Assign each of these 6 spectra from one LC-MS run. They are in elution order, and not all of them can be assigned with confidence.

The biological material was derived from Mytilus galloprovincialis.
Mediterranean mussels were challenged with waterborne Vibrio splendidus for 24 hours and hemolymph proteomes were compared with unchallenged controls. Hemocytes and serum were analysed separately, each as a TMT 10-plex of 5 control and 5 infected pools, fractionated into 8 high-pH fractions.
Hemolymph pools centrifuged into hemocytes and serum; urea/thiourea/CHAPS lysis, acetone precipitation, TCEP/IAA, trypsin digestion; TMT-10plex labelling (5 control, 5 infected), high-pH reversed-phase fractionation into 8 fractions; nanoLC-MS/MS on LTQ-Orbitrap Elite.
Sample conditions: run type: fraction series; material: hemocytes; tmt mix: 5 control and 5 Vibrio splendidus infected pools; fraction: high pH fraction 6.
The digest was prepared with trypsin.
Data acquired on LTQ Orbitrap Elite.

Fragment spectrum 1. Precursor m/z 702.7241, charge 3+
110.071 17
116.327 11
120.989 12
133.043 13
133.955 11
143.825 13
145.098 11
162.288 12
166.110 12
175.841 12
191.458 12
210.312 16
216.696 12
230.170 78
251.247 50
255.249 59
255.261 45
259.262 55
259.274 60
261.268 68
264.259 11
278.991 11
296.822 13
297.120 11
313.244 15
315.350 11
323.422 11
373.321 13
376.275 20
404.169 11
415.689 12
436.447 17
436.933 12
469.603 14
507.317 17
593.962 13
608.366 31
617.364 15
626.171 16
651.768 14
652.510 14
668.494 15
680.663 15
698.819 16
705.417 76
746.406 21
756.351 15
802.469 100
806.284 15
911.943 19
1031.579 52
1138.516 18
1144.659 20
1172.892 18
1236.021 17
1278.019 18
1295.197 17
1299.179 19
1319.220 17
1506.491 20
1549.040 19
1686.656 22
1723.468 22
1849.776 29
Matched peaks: 133.043 -> immonium C(cam) | 230.170 -> tag ion | 376.275 -> y1 | 507.317 -> y2 | 608.366 -> y3 | 617.364 -> b3 | 705.417 -> y4 | 746.406 -> b4 | 802.469 -> y5 | 1031.579 -> b7 | 1144.659 -> b8
Rank 1: MQK(tmt)EITALC(cam)PPTMK(tmt) (confidence 99%)

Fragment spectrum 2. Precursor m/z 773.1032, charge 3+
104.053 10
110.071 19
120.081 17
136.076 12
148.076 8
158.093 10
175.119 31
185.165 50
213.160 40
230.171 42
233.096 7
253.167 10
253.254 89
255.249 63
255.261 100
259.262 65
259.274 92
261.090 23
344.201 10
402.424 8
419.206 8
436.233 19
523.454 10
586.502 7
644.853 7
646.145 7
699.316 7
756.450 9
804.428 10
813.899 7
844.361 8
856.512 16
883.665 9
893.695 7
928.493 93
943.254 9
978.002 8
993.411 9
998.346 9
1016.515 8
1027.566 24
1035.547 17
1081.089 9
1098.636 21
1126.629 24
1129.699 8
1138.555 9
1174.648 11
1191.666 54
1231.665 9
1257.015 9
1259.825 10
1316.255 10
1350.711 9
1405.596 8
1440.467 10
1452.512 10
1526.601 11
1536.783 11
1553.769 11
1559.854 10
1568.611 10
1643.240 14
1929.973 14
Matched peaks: 104.053 -> immonium M | 120.081 -> immonium F | 158.093 -> y1-NH3 | 175.119 -> y1 | 185.165 -> a2 | 213.160 -> b2 | 230.171 -> tag ion | 344.201 -> b3 | 419.206 -> y3-NH3 | 436.233 -> y3 | 756.450 -> int. PK(tmt)TAE | 928.493 -> b8 | 1027.566 -> b9 | 1098.636 -> a10 | 1126.629 -> b10 | 1174.648 -> y8-NH3 | 1191.666 -> y8
Rank 1: IVMELRADVVPK(tmt)TAENFR (confidence 90%)

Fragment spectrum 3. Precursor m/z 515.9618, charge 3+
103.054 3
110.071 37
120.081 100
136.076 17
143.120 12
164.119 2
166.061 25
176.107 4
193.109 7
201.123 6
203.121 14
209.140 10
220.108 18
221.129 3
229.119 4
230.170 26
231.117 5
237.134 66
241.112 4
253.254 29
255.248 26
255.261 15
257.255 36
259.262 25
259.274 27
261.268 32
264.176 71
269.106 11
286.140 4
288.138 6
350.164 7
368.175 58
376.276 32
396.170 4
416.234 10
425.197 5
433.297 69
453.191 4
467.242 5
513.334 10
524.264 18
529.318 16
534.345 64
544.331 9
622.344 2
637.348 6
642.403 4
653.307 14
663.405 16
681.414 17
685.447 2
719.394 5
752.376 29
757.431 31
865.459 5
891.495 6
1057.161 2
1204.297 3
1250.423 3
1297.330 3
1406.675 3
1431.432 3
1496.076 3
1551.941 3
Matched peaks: 110.071 -> immonium H | 120.081 -> immonium F | 201.123 -> int. ID-CO | 203.121 -> int. MV-CO | 209.140 -> a2 | 229.119 -> int. ID | 230.170 -> tag ion | 231.117 -> int. MV | 237.134 -> b2 | 241.112 -> int. HM-CO | 269.106 -> int. HM | 286.140 -> int. GID | 288.138 -> int. MVG | 350.164 -> b3-H2O | 368.175 -> b3 | 376.276 -> y1 | 425.197 -> int. HMVG | 433.297 -> y2 | 467.242 -> b4 | 524.264 -> b5 | 534.345 -> y3 | 637.348 -> b6 | 663.405 -> y4-H2O | 681.414 -> y4 | 752.376 -> b7 | 865.459 -> b8
Rank 1: VHMVGIDIFTGK(tmt) (confidence 99%)

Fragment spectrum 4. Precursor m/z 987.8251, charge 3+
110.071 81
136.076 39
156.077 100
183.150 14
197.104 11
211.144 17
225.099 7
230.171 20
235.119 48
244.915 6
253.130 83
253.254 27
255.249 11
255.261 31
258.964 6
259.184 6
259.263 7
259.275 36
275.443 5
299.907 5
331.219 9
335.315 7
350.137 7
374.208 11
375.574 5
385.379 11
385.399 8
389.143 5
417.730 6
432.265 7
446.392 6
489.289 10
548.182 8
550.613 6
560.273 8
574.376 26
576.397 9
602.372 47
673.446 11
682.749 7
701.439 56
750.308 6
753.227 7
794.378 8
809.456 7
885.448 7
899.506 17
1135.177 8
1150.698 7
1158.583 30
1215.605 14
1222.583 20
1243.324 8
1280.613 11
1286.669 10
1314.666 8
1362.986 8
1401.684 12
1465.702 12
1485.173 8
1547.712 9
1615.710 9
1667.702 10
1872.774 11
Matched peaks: 110.071 -> immonium H | 136.076 -> immonium Y | 156.077 -> y1 | 183.150 -> int. PI-CO | 197.104 -> int. SH-CO | 211.144 -> int. PI | 225.099 -> int. SH | 230.171 -> tag ion | 235.119 -> y2-H2O | 253.130 -> y2 | 331.219 -> b1 | 350.137 -> int. YEG | 374.208 -> int. PIY | 432.265 -> b2 | 489.289 -> b3 | 560.273 -> int. PIYEG | 574.376 -> a4 | 602.372 -> b4 | 673.446 -> a5 | 701.439 -> b5 | 899.506 -> b7-CH4SO | 1158.583 -> b10-CH4SO | 1215.605 -> b11-CH4SO | 1222.583 -> b10 | 1465.702 -> b13
Rank 1: (tmt)-TTGIVM(ox)DSGDGVSHTVPIYEGYALPH (confidence 90%)

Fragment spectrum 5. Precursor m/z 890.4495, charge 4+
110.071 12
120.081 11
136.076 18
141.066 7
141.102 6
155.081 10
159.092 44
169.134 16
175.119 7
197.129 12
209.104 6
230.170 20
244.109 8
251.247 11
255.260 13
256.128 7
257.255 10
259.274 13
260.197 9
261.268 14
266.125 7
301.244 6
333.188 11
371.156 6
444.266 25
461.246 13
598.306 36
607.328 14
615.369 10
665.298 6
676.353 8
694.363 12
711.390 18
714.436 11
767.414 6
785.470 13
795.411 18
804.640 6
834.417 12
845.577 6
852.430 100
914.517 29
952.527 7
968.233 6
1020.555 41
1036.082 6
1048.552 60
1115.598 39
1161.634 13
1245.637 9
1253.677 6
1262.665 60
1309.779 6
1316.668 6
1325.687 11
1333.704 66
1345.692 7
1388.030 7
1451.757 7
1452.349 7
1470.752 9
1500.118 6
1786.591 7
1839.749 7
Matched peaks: 110.071 -> immonium H | 120.081 -> immonium F | 136.076 -> immonium Y | 155.081 -> int. GP | 159.092 -> immonium W | 169.134 -> int. PV-CO | 175.119 -> y1 | 197.129 -> int. PV | 209.104 -> int. HA | 230.170 -> tag ion | 244.109 -> int. WG | 256.128 -> int. TGP | 266.125 -> int. QH | 301.244 -> a1 | 333.188 -> y3 | 371.156 -> int. PGTN(deam) | 444.266 -> b2 | 461.246 -> y4 | 598.306 -> y5 | 607.328 -> b3 | 676.353 -> b4-H2O | 694.363 -> b4 | 711.390 -> y6 | 767.414 -> a5 | 795.411 -> b5 | 834.417 -> b6-H2O | 852.430 -> b6 | 952.527 -> y8 | 1020.555 -> a8 | 1048.552 -> b8 | 1115.598 -> y9 | 1161.634 -> b9 | 1245.637 -> y10-NH3 | 1262.665 -> y10 | 1316.668 -> y11-NH3 | 1333.704 -> y11 | 1470.752 -> y12
Rank 1: (tmt)-VDYSTGPVIWGEPGTN(deam)GQHAFYQLIHQGTR (confidence 70%); or (tmt)-VDYSTGPVIWGEPGTNGQHAFYQLIHQGTR selected as M+1 (confidence 15%); or (tmt)-VDYSTGPVIWGEPGTNGQ(deam)HAFYQLIHQGTR (confidence 5%)

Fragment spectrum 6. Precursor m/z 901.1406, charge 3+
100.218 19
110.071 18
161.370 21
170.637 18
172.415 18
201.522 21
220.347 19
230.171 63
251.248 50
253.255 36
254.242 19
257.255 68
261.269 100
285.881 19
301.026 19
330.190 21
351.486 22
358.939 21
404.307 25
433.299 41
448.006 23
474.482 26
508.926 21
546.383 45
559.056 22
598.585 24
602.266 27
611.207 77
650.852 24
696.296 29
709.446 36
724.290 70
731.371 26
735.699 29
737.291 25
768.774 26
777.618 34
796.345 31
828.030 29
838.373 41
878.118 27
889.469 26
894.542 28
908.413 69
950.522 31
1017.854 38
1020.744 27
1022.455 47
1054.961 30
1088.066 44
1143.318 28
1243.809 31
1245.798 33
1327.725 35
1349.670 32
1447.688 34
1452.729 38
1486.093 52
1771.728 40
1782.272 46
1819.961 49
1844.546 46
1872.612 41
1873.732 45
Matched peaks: 110.071 -> immonium H | 230.171 -> tag ion | 433.299 -> y2 | 546.383 -> y3 | 611.207 -> b6 | 696.296 -> a7 | 709.446 -> y4 | 724.290 -> b7 | 908.413 -> b9 | 1022.455 -> b10
Rank 1: DADHGDILANTAVVISNTGQYLGK(tmt) (confidence 90%)